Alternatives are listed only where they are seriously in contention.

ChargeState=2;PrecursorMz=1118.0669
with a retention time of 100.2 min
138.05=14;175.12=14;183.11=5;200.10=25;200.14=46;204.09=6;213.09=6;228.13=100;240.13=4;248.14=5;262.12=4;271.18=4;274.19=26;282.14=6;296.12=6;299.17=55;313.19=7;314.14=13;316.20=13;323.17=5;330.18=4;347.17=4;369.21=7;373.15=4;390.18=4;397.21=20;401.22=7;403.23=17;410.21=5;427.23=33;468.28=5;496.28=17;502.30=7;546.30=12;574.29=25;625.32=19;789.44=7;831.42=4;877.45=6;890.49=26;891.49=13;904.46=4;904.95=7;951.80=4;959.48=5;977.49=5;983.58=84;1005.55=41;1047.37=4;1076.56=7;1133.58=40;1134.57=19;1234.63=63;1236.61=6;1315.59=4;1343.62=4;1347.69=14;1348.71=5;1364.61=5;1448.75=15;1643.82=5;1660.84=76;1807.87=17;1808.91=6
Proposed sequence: NLAQFPDTITGADTSSLVEVR as its M+1 isotope (0.90)
PTMs: none | Matched intensity: 64% | Bonds covered: 15 of 20 | Source protein: Ephrin type-A receptor 4 (EPHA4, P54764) | Organism: Homo sapiens | Precursor neutral mass: 2234.119 Da (M+1 peak) | Residues whose order the peaks leave open: N1-L2, P6-D7, A12-D13, S15-L17
Fragment assignments:
y1: 175.12
y2: 274.19
y3: 403.23
y4: 502.30
y7: 789.44
y8: 890.49
y10: 1076.56
y11: 1133.58
y12: 1234.63
y13: 1347.69
y14: 1448.75
y16: 1660.84
y17^2: 904.46
b2: 228.13
b3: 299.17
b4: 427.23
b5: 574.29
y16-17: 1643.82
y18-18^2: 959.48
b3-17: 282.14
b4-17: 410.21
a2: 200.14
a3: 271.18
internal AQ: 200.10
internal PD: 213.09
internal PDT-18: 296.12
internal LAQ: 313.19
internal PDT: 314.14
internal AQF: 347.17
y17^2+i: 904.95

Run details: Sample: Homo sapiens. The peptide ions were fragmented by HCD.